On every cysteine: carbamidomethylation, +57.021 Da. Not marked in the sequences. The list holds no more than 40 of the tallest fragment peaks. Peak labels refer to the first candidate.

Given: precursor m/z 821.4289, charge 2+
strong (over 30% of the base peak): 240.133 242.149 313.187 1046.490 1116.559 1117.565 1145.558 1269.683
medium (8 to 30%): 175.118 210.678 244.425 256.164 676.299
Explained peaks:
175.118	y1
676.299	y6
1046.490	y9
1145.558	y10
242.149	b2
313.187	b3
256.164	internal AAL
Proposed peptides:
* LQAALVEQLSQDNGR (high)
Elemental formula: C68H116N22O25
Precursor mass error: -3.0 ppm
Matched intensity: 50%
Taxon: Pseudomonas aeruginosa
Stretches of unproven order: L1-Q2, A4-L5, E7-L9, S10-G14

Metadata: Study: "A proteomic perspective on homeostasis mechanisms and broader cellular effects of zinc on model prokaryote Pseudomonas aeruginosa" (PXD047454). Derived from Pseudomonas aeruginosa PAO1. Recorded for this sample: material: cells; medium: M9 minimal medium; time: 16 h (mid-log phase). The digest was prepared with trypsin. The spectra were recorded on Q Exactive.